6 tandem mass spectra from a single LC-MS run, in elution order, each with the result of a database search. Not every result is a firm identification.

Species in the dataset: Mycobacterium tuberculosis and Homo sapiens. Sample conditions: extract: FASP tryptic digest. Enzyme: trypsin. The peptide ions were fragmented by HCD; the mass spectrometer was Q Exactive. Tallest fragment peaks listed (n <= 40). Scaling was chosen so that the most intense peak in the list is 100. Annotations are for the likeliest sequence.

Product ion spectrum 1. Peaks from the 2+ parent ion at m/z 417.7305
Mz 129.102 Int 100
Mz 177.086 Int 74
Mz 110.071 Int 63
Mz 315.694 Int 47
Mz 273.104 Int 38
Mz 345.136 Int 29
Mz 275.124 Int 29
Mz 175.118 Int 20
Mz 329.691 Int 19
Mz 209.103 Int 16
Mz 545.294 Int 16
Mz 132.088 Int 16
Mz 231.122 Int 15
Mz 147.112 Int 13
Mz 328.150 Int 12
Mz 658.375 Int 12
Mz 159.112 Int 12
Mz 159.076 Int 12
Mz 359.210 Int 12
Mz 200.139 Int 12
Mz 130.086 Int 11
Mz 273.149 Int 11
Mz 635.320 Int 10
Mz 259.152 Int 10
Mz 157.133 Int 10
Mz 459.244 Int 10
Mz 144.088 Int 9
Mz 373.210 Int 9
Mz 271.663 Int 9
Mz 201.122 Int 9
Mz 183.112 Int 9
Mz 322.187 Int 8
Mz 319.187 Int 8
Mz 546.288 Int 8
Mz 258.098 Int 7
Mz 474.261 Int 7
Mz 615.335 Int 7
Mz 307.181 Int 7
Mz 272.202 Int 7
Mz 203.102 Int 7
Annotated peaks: y2 at 177.086 | y6 at 635.320 | b2 at 200.139 | b4 at 474.261 | b5 at 545.294 | b5 2+ at 273.149 | b6 at 658.375 | b6 2+ at 329.691 | b7 2+ at 373.210 | y2-H2O at 159.076 | b2-NH3 at 183.112 | b3-H2O at 319.187 | internal-HAI at 322.187 | internal-HHAI at 459.244 | imm(H) at 110.071
Ranked matches:
- AKHHAISA - 95%
Modifications: none
Matched intensity: 38%

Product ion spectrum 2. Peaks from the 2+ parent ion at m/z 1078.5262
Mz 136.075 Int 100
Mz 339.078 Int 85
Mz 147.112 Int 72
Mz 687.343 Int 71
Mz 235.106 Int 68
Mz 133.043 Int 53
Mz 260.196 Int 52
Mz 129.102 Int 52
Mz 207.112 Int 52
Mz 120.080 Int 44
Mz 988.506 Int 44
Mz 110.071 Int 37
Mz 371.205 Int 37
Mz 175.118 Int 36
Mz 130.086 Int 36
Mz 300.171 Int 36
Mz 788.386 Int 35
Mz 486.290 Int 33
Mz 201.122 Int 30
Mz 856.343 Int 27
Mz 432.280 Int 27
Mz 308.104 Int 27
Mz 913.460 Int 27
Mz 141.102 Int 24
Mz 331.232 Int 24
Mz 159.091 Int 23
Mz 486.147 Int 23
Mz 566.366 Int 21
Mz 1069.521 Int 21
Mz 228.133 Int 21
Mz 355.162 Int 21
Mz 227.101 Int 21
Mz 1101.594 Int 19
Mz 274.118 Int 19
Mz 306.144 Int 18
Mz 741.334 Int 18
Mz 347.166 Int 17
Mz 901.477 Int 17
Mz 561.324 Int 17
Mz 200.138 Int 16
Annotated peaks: y1 at 147.112 | y2 at 260.196 | y3 at 331.232 | y4 at 432.280 | y5 at 561.324 | b2 at 235.106 | b13 2+ at 741.334 | y1-H2O at 129.102 | y1-NH3 at 130.086 | a2 at 207.112 | p-NH3 2+ at 1069.521 | imm(F) at 120.080 | imm(Y) at 136.075
Ranked matches:
- AYTNFDAERDALNIETAIK selected as M+1 - 50%
- AYTNFDAERDALN(+0.98)IETAIK - 10%
- AYTN(+0.98)FDAERDALNIETAIK - 10%
- something else - 30%

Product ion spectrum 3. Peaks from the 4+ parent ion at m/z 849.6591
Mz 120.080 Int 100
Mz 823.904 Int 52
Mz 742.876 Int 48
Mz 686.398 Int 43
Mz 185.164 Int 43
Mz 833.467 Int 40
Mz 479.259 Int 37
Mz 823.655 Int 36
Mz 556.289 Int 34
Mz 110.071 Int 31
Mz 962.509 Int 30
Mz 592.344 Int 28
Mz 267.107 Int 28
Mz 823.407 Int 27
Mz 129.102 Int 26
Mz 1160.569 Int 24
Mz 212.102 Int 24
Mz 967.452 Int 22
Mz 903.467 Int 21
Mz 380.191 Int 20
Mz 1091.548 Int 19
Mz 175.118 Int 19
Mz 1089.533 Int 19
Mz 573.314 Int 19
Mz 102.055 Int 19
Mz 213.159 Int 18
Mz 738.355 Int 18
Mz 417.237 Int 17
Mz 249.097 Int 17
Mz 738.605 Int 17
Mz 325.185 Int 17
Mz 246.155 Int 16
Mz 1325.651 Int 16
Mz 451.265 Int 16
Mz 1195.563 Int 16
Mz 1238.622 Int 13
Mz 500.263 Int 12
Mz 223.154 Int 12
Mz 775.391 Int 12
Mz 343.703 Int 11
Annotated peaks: y1 at 175.118 | y2 at 246.155 | b2 at 213.159 | b4 at 479.259 | b5 at 592.344 | b8 at 967.452 | b10 at 1195.563 | a2 at 185.164 | a4 at 451.265 | internal-IEH at 380.191 | imm(E) at 102.055 | imm(H) at 110.071 | imm(F) at 120.080
Ranked matches:
- VIEHIMEDLDTNADKQLSFEEFIM(+57.02)LMAR - 15%
- VIEHIMEDLDTNADK(+57.02)QLSFEEFIMLMAR - 5%
- VIEHIMEDLDTNADKQLSFE(+57.02)EFIMLMAR - 5%
- VIEHIMEDLDTNADKQLSFEE(+57.02)FIMLMAR - 5%
- something else - 70%
The fragments leave the site open.

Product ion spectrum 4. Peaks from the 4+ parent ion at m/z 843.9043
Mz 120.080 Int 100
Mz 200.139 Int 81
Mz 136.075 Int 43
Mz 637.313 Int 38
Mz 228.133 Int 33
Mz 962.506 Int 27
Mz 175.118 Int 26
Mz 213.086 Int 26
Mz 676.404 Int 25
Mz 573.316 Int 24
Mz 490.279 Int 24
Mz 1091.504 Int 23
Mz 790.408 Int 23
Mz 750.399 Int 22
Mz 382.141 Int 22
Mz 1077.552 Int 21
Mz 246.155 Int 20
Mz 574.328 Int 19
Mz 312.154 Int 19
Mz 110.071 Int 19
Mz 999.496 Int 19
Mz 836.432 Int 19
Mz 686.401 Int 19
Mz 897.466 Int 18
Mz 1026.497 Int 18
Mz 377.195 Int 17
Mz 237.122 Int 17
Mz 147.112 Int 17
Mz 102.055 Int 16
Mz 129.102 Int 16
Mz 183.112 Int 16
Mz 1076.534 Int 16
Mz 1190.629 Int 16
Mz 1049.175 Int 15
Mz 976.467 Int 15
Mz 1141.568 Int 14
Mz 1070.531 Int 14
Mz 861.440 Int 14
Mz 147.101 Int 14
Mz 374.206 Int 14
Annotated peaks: y1 at 147.112 | y5 at 574.328 | y7 at 790.408 | y8 at 861.440 | y9 at 976.467 | y10 at 1091.504 | b2 at 228.133 | y1-H2O at 129.102 | a2 at 200.139 | imm(E) at 102.055 | imm(H) at 110.071
Ranked matches:
- NLSQILSDREEIAHNMQSTLDDATDAWGIK selected as M+1 - 35%
- NLSQILSDREEIAHN(+0.98)MQSTLDDATDAWGIK - 15%
- something else - 50%
The extra dalton could be deamidation or an isotope peak.

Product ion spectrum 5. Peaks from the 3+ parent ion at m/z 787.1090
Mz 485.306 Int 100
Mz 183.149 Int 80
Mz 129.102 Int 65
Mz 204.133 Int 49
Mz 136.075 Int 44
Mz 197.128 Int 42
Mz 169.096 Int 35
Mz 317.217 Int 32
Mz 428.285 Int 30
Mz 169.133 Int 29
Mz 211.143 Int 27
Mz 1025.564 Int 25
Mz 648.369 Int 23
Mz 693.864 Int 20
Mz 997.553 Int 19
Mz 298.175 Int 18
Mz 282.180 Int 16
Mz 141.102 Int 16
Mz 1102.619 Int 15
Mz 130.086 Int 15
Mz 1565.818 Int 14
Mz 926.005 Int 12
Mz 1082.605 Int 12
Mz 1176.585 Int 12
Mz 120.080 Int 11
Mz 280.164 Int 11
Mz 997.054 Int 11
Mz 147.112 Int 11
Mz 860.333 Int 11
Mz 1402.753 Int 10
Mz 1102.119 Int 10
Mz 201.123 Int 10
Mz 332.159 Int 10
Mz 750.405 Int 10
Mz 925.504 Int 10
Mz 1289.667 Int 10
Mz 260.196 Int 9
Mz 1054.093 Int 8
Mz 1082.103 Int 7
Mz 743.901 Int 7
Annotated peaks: none made
Ranked matches: no peptide assigned

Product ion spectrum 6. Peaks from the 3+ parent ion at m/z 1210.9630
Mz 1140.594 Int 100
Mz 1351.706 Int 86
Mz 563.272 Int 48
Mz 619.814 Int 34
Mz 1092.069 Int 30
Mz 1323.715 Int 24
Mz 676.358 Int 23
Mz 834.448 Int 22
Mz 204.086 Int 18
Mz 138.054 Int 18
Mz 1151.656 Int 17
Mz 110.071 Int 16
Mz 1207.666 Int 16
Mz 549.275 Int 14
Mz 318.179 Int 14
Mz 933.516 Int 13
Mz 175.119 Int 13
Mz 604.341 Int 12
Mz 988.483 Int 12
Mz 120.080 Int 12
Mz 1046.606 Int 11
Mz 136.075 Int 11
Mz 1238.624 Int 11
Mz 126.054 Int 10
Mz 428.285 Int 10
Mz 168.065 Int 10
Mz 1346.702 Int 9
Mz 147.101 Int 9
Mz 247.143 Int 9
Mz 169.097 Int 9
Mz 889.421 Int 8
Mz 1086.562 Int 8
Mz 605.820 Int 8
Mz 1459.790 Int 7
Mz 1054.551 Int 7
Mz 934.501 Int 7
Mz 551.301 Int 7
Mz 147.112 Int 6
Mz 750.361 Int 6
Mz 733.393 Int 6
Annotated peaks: y1 at 175.119 | y6 at 733.393 | y7 at 834.448 | y8 at 933.516 | y9 at 1046.606 | y11 at 1346.702 | y12 at 1459.790 | y19 2+ at 1092.069 | y20 2+ at 1140.594 | b8 at 889.421 | b9 at 988.483 | b10 2+ at 563.272 | b11 at 1238.624 | b11 2+ at 619.814 | b12 at 1351.706 | b12 2+ at 676.358 | b20 2+ at 1086.562 | a12 at 1323.715 | imm(H) at 110.071 | imm(F) at 120.080
Ranked matches:
- SGNTFRPEVHLLPPPSEELALNE(+57.02)LVTLTC(+57.02)LAR - 40%
- something else - 60%